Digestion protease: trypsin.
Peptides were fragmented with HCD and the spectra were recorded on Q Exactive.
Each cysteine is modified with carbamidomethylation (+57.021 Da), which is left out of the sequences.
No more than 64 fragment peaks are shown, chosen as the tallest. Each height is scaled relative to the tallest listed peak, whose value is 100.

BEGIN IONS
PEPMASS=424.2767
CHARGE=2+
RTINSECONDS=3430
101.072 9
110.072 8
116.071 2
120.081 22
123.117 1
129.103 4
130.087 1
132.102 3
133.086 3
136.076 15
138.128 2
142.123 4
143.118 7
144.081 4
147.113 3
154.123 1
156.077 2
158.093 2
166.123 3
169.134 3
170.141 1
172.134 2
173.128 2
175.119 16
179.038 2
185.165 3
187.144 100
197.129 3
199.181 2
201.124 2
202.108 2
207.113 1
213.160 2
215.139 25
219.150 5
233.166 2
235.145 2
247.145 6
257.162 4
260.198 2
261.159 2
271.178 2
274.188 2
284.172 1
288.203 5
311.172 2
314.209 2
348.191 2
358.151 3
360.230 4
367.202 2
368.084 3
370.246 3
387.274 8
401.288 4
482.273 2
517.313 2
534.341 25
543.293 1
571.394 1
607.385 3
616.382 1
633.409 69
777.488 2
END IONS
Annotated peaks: 175.12 is y1; 274.19 is y2; 387.27 is y3; 534.34 is y4; 633.41 is y5; 215.14 is b2; 314.21 is b3; 158.09 is y1-NH3; 257.16 is y2-NH3; 370.25 is y3-NH3; 517.31 is y4-NH3; 616.38 is y5-NH3; 197.13 is b2-H2O; 187.14 is a2; 185.17 is internal IV-CO; 213.16 is internal IV; 219.15 is internal VF-CO; 233.17 is internal FL-CO; 247.15 is internal VF; 261.16 is internal FL; 360.23 is internal IVF; 120.08 is Imm-F
Proposed sequence: TIVFLVR (0.99)
Elemental formula: C41H70N10O9 | Error: +7.2 ppm | Intensity explained: 71% | Cleavages seen: 5 of 6 | Protein: Collagen alpha-1(XX) chain (COL20A1, Q9P218) | Residues: 900-906 | Organism: Homo sapiens | Order not shown by the fragments: T1-I2